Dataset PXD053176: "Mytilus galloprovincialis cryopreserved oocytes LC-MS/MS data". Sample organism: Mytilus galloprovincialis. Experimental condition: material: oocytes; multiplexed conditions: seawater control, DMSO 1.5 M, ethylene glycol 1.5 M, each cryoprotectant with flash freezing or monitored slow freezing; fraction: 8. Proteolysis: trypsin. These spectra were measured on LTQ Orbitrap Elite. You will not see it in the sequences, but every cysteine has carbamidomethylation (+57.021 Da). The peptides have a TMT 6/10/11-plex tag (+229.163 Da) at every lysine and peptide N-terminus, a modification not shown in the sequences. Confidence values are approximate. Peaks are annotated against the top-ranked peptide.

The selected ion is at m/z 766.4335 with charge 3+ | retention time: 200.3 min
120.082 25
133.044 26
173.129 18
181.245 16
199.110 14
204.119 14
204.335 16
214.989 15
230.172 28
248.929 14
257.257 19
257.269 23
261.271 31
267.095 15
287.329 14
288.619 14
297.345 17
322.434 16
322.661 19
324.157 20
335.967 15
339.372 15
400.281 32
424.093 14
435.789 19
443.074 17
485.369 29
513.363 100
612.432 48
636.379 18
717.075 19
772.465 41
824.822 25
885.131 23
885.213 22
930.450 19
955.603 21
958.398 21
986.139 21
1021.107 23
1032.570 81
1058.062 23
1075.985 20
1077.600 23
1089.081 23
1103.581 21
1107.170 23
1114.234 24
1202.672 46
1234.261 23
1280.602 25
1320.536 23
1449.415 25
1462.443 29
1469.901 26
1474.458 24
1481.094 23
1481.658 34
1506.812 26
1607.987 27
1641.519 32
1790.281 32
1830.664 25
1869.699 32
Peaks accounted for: {"y8+": 1032.570, "y10+": 1202.672, "b2+": 400.281, "b3+": 513.363, "b4+": 612.432, "b5+": 772.465, "b8-H2O+": 1077.600, "a3+": 485.369, "int(PPE)": 324.157, "immonium F": 120.082, "immonium C(cam)": 133.044, "whole tag": 230.172}
Top candidate: LGLVCPPEVAPMLQQFIR (0.90)
Molecular formula: C102[13C]4H174N25[15N]O26S2
Theoretical neutral mass: 2296.2639 Da
Precursor error: +6.4 ppm
Intensity explained: 31%
Organism: Mytilus galloprovincialis
Order not shown by the fragments: L1-G2, P6-E8, V9-A10, P11-R18